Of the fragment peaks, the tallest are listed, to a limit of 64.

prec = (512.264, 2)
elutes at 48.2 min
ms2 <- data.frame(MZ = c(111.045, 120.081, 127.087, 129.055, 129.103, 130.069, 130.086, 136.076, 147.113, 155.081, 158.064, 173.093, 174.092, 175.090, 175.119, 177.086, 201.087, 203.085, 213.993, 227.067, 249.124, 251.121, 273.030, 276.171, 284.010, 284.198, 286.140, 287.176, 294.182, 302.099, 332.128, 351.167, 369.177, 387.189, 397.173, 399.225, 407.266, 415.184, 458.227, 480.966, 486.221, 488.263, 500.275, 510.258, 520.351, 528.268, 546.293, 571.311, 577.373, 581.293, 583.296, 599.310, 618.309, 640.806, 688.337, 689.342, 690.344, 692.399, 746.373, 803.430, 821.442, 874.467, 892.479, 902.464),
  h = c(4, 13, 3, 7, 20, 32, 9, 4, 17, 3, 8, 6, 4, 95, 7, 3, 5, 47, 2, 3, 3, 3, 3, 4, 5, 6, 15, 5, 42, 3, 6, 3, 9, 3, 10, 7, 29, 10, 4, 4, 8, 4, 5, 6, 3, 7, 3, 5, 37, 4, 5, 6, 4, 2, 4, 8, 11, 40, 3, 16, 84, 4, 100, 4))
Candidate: MAEDGLLFK (confidence 99%)
Modified residues: none; Formula: C46H74N10O14S; Calculated monoisotopic mass: 1022.5107 Da; Matched intensity: 74%; Order not shown by the fragments: none
Marked peaks:
147.11	y1
294.18	y2
407.27	y3
520.35	y4
577.37	y5
692.40	y6
821.44	y7
892.48	y8
203.09	b2
332.13	b3
129.10	y1-H2O
130.09	y1-NH3
276.17	y2-H2O
803.43	y7-H2O
874.47	y8-H2O
175.09	a2
173.09	internal-AE-CO
201.09	internal-AE
284.20	internal-GLL
286.14	internal-DGL
302.10	internal-EDG
399.23	internal-DGLL
415.18	internal-EDGL
120.08	immonium F

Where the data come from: Derived from Homo sapiens. The method of fragmentation was HCD.